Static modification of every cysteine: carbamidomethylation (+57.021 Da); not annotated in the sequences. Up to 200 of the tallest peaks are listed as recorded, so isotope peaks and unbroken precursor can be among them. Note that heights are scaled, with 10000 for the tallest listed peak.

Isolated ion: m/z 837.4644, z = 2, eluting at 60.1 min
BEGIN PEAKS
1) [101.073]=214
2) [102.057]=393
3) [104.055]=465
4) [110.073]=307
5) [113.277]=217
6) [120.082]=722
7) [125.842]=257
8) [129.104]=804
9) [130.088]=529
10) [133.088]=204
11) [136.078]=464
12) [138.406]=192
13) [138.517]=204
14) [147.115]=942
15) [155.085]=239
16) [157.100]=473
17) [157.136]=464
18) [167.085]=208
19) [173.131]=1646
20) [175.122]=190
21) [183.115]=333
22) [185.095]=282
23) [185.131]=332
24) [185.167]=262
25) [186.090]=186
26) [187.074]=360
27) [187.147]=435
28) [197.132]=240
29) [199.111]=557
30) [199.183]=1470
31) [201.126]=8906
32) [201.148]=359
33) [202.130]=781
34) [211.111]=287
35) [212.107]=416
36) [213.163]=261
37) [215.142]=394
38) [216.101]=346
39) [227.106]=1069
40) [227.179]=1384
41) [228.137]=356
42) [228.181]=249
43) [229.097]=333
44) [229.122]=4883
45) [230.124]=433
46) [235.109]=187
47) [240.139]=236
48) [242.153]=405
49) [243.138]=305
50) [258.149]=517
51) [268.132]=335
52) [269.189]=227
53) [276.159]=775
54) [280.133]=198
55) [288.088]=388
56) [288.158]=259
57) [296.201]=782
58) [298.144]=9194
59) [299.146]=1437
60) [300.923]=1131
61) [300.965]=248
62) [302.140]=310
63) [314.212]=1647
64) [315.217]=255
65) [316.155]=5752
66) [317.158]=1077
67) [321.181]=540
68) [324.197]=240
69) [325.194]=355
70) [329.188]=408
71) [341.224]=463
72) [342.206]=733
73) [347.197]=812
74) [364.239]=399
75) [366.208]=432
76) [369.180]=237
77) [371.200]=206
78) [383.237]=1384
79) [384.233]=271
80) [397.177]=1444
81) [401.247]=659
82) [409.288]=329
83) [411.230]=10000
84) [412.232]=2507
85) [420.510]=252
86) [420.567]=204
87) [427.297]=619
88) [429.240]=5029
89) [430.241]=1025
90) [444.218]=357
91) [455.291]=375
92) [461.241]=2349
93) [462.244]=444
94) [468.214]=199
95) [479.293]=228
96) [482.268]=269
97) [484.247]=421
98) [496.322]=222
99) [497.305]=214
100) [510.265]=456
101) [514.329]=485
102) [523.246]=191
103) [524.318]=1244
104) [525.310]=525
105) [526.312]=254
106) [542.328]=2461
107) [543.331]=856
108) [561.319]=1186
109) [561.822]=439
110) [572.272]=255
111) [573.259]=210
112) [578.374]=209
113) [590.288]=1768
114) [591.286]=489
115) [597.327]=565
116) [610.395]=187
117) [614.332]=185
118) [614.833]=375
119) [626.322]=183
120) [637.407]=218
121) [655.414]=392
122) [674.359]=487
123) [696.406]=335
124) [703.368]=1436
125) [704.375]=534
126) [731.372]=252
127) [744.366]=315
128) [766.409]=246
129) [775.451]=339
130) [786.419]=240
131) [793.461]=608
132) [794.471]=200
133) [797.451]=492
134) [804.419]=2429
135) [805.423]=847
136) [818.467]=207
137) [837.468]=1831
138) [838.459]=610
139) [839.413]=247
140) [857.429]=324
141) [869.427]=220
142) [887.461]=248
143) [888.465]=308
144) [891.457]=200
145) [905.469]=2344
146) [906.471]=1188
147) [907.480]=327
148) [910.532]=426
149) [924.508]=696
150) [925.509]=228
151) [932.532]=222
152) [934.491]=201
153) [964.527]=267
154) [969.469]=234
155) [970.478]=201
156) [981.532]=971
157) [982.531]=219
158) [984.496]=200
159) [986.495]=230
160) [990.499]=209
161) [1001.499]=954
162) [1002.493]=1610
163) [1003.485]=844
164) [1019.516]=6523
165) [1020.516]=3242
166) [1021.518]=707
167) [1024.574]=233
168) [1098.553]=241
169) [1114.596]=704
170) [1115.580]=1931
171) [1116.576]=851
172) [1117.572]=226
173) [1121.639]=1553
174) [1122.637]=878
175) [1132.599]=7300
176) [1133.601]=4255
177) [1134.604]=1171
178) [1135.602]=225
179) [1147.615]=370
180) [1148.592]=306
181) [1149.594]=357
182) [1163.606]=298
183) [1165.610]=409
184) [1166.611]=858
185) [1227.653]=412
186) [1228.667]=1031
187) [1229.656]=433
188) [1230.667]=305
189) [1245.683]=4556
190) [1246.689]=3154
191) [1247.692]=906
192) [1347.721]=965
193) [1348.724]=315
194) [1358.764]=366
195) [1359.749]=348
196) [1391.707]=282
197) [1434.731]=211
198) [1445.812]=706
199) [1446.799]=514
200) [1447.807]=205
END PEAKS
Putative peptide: DISIILNTTLENAEK (very high)
Molecular formula: C72H124N18O27; Theoretical neutral mass: 1672.8883 Da; Precursor error: +15.5 ppm; Source protein: Cell division protein FtsA (ftsA, A0AAW8RCV2); Location: 240-254; Residues whose order the peaks leave open: D1-I2
Labelled peaks: 411.23 -> b4-H2O | 298.14 -> b3-H2O | 201.13 -> a2 | 1132.60 -> y10 | 1019.52 -> y9 | 316.16 -> b3 | 429.24 -> b4 | 229.12 -> b2 | 1245.68 -> y11 | 1133.60 -> y10 M+1 | 1020.52 -> y9 M+1 | 1246.69 -> y11 M+1 | 412.23 -> b4-H2O M+1 | 542.33 -> b5 | 804.42 -> y7 | 461.24 -> y4 | 905.47 -> y8 | 1115.58 -> y10-NH3 | 837.47 -> precursor²⁺ | 590.29 -> y5 | 314.21 -> ISI internal | 1002.49 -> y9-NH3 | 199.18 -> II-CO internal | 299.15 -> b3-H2O M+1 | 703.37 -> y6 | 227.18 -> II internal | 524.32 -> b5-H2O | 906.47 -> y8 M+1 | 1134.60 -> y10 M+2 | 317.16 -> b3 M+1 | 1228.67 -> y11-NH3 | 430.24 -> b4 M+1 | 1001.50 -> y9-H2O | 147.12 -> y1 | 1247.69 -> y11 M+2 | 543.33 -> b5 M+1 | 1116.58 -> y10-NH3 M+1 | 805.42 -> y7 M+1 | 347.20 -> y3 | 129.10 -> y1-H2O | 296.20 -> ISI-H2O internal | 202.13 -> a2 M+1 | 276.16 -> y2 | 1021.52 -> y9 M+2 | 1445.81 -> y13 | 1114.60 -> y10-H2O | 401.25 -> a4 | 427.30 -> ISII internal | 704.38 -> y6 M+1 | 130.09 -> y1-NH3 | 258.15 -> y2-H2O | 591.29 -> y5 M+1 | 514.33 -> a5 | 341.22 -> ILN internal | 510.27 -> y9²⁺ | 462.24 -> y4 M+1 | 187.15 -> TL-CO internal | 230.12 -> b2 M+1 | 329.19 -> y3-H2O | 215.14 -> TL internal | 102.06 -> imm(E) | 655.41 -> b6 | 614.83 -> y11-NH3²⁺ | 1358.76 -> y12 | 444.22 -> y4-NH3 | 228.14 -> LN internal | 216.10 -> NT internal | 907.48 -> y8 M+2 | 243.14 -> LE internal | 211.11 -> b2-H2O | 288.16 -> a3 | 572.27 -> y5-H2O | 315.22 -> ISI internal M+1 | 228.18 -> II internal M+1 | 887.46 -> y8-H2O | 786.42 -> y7-H2O | 197.13 -> TL-H2O internal | 1117.57 -> y10-NH3 M+2 | 1135.60 -> y10 M+3 | 637.41 -> b6-H2O | 573.26 -> y5-NH3 | 186.09 -> NA internal

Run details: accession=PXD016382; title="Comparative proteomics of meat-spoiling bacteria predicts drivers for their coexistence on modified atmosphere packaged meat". Conditions of this sample: material: bacterial cells; medium: meat simulation medium; time: exponential growth phase. Proteins were proteolysed with trypsin. Mass spectrometer Q Exactive HF-X, fragmentation HCD.